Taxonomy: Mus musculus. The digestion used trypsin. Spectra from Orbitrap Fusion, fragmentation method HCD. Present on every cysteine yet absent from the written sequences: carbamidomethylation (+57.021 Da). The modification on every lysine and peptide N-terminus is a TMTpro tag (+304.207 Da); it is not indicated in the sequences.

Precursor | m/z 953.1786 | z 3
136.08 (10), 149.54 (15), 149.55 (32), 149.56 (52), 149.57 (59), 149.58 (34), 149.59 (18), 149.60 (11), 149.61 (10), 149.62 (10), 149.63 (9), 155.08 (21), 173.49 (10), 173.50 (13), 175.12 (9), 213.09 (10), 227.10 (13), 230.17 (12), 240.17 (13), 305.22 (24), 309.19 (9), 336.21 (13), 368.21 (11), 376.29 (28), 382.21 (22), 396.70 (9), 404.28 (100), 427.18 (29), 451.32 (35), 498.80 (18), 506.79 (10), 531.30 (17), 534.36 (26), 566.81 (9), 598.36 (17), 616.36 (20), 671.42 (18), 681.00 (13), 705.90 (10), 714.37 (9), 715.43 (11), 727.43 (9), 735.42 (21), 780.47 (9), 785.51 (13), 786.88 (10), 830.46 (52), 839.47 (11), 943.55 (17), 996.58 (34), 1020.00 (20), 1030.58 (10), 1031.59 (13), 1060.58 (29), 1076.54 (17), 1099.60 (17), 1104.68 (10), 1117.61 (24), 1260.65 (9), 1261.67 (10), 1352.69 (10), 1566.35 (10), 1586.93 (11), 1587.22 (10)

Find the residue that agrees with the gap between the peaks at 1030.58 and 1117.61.
Taking the difference yields 87.03, in agreement with serine (S), residue mass 87.03.

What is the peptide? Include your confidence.
VPDVDISSPGINVEAPDIHM[+15.9949]K, probability 99%

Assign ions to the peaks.
y1+ +K at 451.32, y2+ +M[+15.9949] at 598.36, y3+ +H at 735.42, y3++ at 368.21, y6+ +PDI at 1060.58, b1+ +V at 404.28, b3+ +PD at 616.36, b4+ +V at 715.43, b5+ +D at 830.46, b6+ +I at 943.55, b7+ +S at 1030.58, b8+ +S at 1117.61, y2-CH4SO+ at 534.36, y3-CH4SO+ at 671.42, y3-CH4SO++ at 336.21, y6-CH4SO+ at 996.58, b8-H2O+ at 1099.60, a1+ at 376.29, internal-PGIN at 382.21, internal-PDVD at 427.18, cleaved tag at 305.22, b7+ 13C at 1031.59

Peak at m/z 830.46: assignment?
The peak at m/z 830.46 belongs to b5+, i.e. the first 5 residues (VPDVD), charge 1+.

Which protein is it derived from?
AHNAK nucleoprotein (Ahnak, E9Q616), residues 4899 to 4919.

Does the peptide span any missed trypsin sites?
Zero.

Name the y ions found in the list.
y1, y2, y3 and y6.